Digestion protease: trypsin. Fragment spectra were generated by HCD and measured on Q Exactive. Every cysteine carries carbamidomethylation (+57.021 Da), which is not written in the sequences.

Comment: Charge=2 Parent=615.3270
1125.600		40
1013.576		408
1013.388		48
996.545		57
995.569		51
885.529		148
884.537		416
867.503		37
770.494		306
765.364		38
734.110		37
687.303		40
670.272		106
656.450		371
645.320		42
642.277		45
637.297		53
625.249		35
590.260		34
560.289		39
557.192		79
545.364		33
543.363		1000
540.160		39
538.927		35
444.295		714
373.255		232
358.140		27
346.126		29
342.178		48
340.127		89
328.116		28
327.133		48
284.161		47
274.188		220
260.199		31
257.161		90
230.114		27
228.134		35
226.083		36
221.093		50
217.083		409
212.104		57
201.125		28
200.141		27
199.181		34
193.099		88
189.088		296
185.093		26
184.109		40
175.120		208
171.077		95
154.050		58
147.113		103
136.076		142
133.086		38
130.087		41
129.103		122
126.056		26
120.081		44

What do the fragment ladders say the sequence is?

In neutral form, the 2+ precursor at m/z 615.3270 has a mass of 1228.639 Da.

y ladder, starting at 19.018 for water plus a proton, read from the C-terminus:
y1 175.120: +156.102 = R
y2 274.188: +99.068 = V
y3 373.255: +99.067 = V
y4 444.295: +71.040 = A
y5 543.363: +99.068 = V
y6 656.450: +113.087 = L/I
y7 770.494: +114.044 = N
y8 884.537: +114.043 = N
y9 1013.576: +129.039 = E
Difference between MH+ and the last y ion: 216.07 = a gap, perhaps D + T, or E + S

The b series goes from the N-terminus, and its starting value is a proton (1.007):
b2 217.083: +216.076 = a gap, perhaps D + T, or E + S
b3 346.126: +129.043 = E
b? 687.303: +341.177 = a stretch of undetermined residues

Result: [216.076 Da]ENNLVAVVR, incomplete where a mass is shown. L stands for leucine or isoleucine, which have the same mass.

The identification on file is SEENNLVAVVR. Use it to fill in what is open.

216.076 Da is SE, whose residues add up to 216.075.
Peptide mass: 1228.641 Da (calculated).

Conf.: 99%
Fragment ions: 175.120 -> y1; 189.088 -> a2; 200.141 -> internal NL-CO; 217.083 -> b2; 228.134 -> internal NL; 257.161 -> y2-NH3; 274.188 -> y2; 328.116 -> b3-H2O; 340.127 -> internal ENN-H2O; 342.178 -> internal NNL; 346.126 -> b3; 358.140 -> internal ENN; 373.255 -> y3; 444.295 -> y4; 543.363 -> y5; 557.192 -> b5-NH3; 656.450 -> y6; 670.272 -> b6-NH3; 687.303 -> b6; 770.494 -> y7; 867.503 -> y8-NH3; 884.537 -> y8; 995.569 -> y9-H2O; 996.545 -> y9-NH3; 1013.576 -> y9; 1125.600 -> y10-NH3